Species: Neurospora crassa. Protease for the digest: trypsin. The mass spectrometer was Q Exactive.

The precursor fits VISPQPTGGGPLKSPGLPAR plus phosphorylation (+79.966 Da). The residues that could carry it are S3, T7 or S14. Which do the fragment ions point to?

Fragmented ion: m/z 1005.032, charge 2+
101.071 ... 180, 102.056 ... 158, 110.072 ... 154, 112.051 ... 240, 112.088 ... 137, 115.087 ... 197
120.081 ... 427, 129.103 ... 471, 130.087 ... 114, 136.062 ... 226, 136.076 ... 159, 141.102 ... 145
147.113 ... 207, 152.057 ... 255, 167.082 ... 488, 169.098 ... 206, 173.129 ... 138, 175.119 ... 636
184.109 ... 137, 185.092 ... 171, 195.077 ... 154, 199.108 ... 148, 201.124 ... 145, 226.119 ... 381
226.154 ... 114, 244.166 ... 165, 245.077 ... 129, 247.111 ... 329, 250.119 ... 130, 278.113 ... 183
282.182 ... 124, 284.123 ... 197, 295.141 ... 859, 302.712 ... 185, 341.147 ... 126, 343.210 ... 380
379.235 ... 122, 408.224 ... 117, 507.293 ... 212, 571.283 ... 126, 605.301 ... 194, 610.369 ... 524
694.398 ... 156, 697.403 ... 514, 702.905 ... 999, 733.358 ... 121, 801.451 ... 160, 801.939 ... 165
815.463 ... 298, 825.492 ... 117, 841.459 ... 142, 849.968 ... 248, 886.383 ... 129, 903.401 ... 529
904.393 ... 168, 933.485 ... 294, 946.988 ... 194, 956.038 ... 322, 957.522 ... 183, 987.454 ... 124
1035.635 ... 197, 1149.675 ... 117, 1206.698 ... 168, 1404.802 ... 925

y_15++ at 702.905, y_17++ at 815.463 and y_15 at 1404.802 will fit S3 but will not fit T7. For y_7 at 697.403, y_15++ at 702.905 and y_15 at 1404.802, S3 gives a match and placement on S14 gives none. The modification is located at S3, i.e. VIS(ph)PQPTGGGPLKSPGLPAR.

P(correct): 99%
Marked peaks: 175.119 y_1 | 343.210 y_3 | 610.369 y_6 | 697.403 y_7 | 825.492 y_8 | 1035.635 y_10 | 1149.675 y_12 | 1206.698 y_13 | 1404.802 y_15 | 702.905 y_15++ | 815.463 y_17++ | 694.398 y_15-NH3++ | 849.968 y_18-H3PO4++ | 946.988 y_19-NH3++ | 282.182 b_3-H3PO4 | 379.235 b_4-H3PO4 | 507.293 b_5-H3PO4 | 956.038 parent-H3PO4++ | 101.071 Imm-Q | 112.088 Imm-R-NH3